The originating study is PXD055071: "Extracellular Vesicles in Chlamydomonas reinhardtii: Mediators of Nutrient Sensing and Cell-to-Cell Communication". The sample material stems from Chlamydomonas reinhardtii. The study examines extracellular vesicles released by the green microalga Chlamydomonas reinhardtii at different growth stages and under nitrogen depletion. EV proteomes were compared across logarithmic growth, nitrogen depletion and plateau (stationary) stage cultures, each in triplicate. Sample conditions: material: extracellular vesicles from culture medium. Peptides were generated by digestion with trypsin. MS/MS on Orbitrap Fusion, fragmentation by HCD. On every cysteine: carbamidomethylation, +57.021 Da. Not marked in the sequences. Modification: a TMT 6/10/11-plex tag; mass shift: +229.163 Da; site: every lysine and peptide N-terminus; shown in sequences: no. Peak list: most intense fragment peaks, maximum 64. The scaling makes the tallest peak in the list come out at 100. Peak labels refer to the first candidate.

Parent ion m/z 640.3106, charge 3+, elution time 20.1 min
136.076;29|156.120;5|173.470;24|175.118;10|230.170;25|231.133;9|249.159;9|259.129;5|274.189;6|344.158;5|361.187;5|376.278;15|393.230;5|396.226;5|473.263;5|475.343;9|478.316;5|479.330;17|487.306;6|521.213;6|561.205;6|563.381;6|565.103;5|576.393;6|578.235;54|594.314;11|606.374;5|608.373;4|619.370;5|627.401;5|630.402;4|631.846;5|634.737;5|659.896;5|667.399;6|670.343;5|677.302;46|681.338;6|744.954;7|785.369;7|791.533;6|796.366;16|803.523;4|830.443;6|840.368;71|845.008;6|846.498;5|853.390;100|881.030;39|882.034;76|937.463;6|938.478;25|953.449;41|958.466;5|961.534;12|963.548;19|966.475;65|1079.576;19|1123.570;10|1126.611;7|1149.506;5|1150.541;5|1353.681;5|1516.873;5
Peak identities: b(6) at 853.390, y(7) at 840.368, b(7) at 966.475, y(5) at 578.235, y(6) at 677.302, y(8) at 953.449, Y immonium at 136.076, cleaved tag at 230.170, a(7) at 938.478, b(5) at 796.366, b(3) at 594.314, y(1) at 175.118, y(10) at 1123.570, b(4) at 681.338, y(4) at 521.213, y(5)-17 at 561.205, b(1) at 393.230, y(3)-17 at 344.158, y(3) at 361.187
Possible peptides:
- YSNSDGIIYVGCGER (confident)
Molecular formula: C79[13C]4H128N21[15N]O28S; Backbone bonds with an ion: 12 of 14; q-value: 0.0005; Protein: H(+)-transporting two-sector ATPase (CHLRE_10g461050v5, A8I164); Location: 259-273; Species: Chlamydomonas reinhardtii